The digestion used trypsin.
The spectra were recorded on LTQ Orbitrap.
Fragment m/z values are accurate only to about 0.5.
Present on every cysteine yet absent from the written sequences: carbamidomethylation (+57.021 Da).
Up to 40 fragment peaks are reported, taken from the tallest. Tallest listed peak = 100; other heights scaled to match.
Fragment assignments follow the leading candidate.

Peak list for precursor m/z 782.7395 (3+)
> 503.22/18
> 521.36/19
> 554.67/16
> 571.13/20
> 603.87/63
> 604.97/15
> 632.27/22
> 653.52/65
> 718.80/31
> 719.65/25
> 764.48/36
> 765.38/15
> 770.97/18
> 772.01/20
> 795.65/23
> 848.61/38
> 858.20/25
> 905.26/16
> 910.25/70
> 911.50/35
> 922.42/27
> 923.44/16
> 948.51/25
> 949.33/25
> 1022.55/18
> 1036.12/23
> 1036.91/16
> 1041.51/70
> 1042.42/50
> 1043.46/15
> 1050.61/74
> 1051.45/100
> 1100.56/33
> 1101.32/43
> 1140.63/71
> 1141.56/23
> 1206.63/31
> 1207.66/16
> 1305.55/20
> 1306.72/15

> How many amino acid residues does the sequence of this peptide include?
Residue count: 20.

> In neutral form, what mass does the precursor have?
Result 2345.197 Da; calc: (m/z − 1.00728) × 3.

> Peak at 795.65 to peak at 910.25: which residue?
The gap amounts to 114.60; the matching residue is aspartate (D) at residue mass 115.03.

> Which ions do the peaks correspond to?
1050.61 = y18++; 1140.63 = y9; 1041.51 = y8; 910.25 = y7; 653.52 = b12++; 603.87 = b11++ or y15+++; 1042.42 = y8 isotope; 848.61 = y14++; 764.48 = b7; 1100.56 = b19++; 718.80 = b13++; 1206.63 = b11; 922.42 = b16++; 858.20 = b15++; 948.51 = y16++; 795.65 = y6; 1141.56 = y9 isotope; 1036.12 = b18++; 632.27 = y5; 571.13 = y9++; 503.22 = y4; 905.26 = y15++; 554.67 = b10++; 1207.66 = b11 isotope; 765.38 = b7 isotope

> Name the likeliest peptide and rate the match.
VFGFSLITNKVVMDYENLEK
Assignment confidence: 0.99